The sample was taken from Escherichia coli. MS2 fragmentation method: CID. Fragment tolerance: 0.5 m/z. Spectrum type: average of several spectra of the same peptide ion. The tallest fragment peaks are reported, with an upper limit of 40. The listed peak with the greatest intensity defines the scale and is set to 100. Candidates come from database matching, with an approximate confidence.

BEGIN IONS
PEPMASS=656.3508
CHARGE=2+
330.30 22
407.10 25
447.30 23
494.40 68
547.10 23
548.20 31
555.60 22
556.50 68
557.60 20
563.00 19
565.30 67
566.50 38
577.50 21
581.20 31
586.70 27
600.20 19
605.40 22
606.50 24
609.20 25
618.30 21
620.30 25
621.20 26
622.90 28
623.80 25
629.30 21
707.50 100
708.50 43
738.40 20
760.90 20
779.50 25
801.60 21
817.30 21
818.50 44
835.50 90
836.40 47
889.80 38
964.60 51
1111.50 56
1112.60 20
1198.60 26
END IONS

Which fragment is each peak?
y3 407.10
y4 494.40
y5 565.30
y7 707.50
y8 835.50
y9 964.60
y10 1111.50
y10^2 556.50
y11 1198.60
y11^2 600.20
b5 605.40
b8 818.50
y6-H2O 618.30
b3-H2O 330.30
y7 isotope 708.50
y8 isotope 836.40
y10 isotope 1112.60

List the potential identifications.
#1 ISFEQAAASFLK, probability 99%

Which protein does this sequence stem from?
Quinone oxidoreductase 1 (qorA, P28304), residues 113 to 124.

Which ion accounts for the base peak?
At m/z 707.50 the ion is y7, which denotes the last 7 residues (AAASFLK), charge 1+.

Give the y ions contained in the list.
y3, y4, y5, y7, y8, y9, y10 and y11.